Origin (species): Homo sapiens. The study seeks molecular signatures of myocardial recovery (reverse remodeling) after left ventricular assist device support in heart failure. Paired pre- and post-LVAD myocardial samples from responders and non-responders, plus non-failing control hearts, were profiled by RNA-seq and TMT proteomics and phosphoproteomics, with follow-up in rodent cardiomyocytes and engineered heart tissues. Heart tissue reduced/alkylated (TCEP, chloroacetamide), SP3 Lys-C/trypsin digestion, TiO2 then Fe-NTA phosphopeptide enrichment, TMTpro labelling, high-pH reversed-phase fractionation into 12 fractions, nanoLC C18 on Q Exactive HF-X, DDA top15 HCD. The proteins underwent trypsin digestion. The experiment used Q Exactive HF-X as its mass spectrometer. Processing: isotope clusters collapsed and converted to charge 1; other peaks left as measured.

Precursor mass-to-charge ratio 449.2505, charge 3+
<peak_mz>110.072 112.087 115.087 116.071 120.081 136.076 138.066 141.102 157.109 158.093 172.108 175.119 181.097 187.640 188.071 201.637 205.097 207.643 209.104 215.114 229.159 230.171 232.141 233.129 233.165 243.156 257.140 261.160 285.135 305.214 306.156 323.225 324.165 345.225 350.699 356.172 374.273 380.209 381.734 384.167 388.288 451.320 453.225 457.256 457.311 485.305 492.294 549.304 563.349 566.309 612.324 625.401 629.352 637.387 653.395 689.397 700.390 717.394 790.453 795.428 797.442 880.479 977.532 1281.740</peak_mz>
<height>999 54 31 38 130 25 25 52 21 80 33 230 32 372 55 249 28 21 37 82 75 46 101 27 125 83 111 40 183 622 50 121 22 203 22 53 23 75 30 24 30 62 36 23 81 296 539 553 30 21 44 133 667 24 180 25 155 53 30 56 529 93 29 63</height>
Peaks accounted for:
175.119 y(1) +R
232.141 y(2) +G
345.225 y(3) +I
492.294 y(4) +F
629.352 y(5) +H
700.390 y(6) +A
350.699 y(6)^2
797.442 y(7) +P
549.304 b(2) +[TMTpro]-PM[Oxidation]
717.394 b(4) +PA
157.109 y(1)-H2O
158.093 y(1)-NH3
215.114 y(2)-NH3
612.324 y(5)-NH3
880.479 y(8)-CH4SO
485.305 b(2)-CH4SO
653.395 b(4)-CH4SO
790.453 b(5)-CH4SO
374.273 a(1)
689.397 a(4)
209.104 internal-AH
233.165 internal-FI-CO
257.140 internal-HF-CO
261.160 internal-FI
285.135 internal-HF
306.156 internal-PAH
356.172 internal-AHF
453.225 internal-PAHF
566.309 internal-PAHFI
110.072 imm(H)
112.087 imm(R-NH3)
120.081 imm(F)
305.214 whole tag
Likeliest peptide: [TMTpro]-PM[Oxidation]PAHFIGR (high, 85%); else [TMTpro]-P[Oxidation]MPAHFIGR (very low, 10%)
Modified residues: a TMTpro tag on the N-terminus and oxidation on M2 | Chemical formula: C55[13C]7H97N15[15N]2O14S | Bond coverage: 7 of 8 | Source protein: Obscurin (OBSCN, Q5VST9) | Protein's organism: Homo sapiens | Precursor neutral mass: 1344.730 Da